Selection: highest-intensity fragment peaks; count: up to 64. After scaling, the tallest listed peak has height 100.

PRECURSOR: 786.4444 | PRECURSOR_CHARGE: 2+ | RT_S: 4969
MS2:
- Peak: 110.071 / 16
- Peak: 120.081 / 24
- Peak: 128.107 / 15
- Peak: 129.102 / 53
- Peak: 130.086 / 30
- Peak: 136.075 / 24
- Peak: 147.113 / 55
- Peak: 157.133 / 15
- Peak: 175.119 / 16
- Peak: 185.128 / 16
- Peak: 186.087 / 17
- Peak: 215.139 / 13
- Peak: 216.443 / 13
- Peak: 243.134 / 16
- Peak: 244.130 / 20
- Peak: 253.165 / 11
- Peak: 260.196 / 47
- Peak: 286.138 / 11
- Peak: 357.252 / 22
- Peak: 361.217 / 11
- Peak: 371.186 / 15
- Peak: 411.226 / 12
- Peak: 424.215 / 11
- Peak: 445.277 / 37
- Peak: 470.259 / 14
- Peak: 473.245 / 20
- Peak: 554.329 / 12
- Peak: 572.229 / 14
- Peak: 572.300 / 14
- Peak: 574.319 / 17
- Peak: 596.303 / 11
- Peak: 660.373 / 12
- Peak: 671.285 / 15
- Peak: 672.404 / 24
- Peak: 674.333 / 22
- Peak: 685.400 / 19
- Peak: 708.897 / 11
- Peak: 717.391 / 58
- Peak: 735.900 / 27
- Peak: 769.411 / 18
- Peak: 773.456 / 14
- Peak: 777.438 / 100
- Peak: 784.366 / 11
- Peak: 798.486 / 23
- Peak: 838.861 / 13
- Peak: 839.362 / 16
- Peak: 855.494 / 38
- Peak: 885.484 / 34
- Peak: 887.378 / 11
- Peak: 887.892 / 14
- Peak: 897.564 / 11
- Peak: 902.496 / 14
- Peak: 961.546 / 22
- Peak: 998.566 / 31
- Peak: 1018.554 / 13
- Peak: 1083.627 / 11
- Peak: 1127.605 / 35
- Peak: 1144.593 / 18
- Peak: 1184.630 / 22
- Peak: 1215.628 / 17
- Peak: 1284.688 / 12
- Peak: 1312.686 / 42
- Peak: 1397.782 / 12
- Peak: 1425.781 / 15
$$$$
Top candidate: [Acetyl]-LRELYPALEGQLK (very low, 25%)
Neutral mass: 1570.874 Da
Ions assigned:
- 128.107: a1
- 129.102: y1-H2O
- 130.086: y1-NH3
- 136.075: imm(Y)
- 147.113: y1
- 157.133: internal-AL-CO
- 185.128: internal-AL
- 186.087: internal-GQ
- 215.139: internal-EL-CO
- 243.134: internal-EL
- 260.196: y2
- 411.226: internal-PALE
- 424.215: b3-NH3
- 445.277: y4
- 554.329: b4
- 574.319: y5
- 596.303: internal-PALEGQ
- 708.897: y12^2+
- 717.391: b5
- 777.438: precursor-H2O^2+
- 855.494: y8
- 885.484: b7
- 998.566: b8
- 1018.554: y9
- 1127.605: b9
- 1184.630: b10
- 1284.688: a11
- 1312.686: b11
- 1397.782: a12
- 1425.781: b12

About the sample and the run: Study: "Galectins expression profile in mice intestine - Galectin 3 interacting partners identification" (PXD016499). Sample organism: Mus musculus. The protein sample was treated with trypsin for digestion. Dissociation method: HCD.